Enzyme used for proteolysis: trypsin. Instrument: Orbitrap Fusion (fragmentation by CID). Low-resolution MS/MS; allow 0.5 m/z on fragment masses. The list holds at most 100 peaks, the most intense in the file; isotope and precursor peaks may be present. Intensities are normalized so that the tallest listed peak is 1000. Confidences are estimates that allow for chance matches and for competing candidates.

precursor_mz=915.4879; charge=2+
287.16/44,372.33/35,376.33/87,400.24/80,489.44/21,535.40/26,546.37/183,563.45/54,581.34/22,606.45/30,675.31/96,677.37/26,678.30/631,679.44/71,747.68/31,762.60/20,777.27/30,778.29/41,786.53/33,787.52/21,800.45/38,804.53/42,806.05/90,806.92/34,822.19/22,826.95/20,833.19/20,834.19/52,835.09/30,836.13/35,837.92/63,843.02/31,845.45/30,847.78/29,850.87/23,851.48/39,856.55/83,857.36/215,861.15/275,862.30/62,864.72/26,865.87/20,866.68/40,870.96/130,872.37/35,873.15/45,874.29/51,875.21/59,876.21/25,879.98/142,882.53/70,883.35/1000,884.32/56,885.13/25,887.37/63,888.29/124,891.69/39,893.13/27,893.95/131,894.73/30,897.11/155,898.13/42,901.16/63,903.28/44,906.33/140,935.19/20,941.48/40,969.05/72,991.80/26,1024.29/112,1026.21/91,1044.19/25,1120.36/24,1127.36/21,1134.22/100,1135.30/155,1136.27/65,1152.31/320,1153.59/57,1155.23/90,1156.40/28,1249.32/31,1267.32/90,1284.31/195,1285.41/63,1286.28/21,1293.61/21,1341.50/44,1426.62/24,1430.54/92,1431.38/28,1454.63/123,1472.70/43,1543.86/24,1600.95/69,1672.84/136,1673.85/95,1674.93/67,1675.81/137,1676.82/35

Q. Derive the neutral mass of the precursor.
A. 1828.961 Da; that is (m/z − 1.00728) times 2.

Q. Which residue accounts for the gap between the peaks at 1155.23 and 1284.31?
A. A residue mass of 129.04, that of glutamate (E), matches the observed gap of 129.08.

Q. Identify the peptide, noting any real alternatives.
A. (+229.16)-GLYDQYGEEGLK(+229.16)
Probability correct: 0.99

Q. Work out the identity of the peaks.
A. {"678.30": "b4", "1152.31": "y8", "861.15": "y6", "1284.31": "b9", "546.37": "y3", "1135.30": "y8-NH3", "906.33": "p-H2O^2+", "1454.63": "b11", "1024.29": "y7", "1134.22": "y8-H2O", "675.31": "y4", "1430.54": "y10", "1026.21": "b7", "1267.32": "y9 or b9-NH3", "806.05": "b5", "1155.23": "b8", "679.44": "b4 isotope", "1136.27": "y8-NH3 isotope", "1285.41": "b9 isotope", "862.30": "y6 isotope", "1341.50": "b10", "778.29": "a5", "806.92": "b5 isotope", "1249.32": "y9-H2O", "1431.38": "y10 isotope", "1156.40": "b8 isotope"}

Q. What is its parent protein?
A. DnaJ homolog subfamily B member 5 (DNAJB5, O75953), residues 62 to 73.

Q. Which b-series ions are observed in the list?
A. b4, b5, b7, b8, b9, b10 and b11.

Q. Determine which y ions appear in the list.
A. y3, y4, y6, y7, y8 and y10.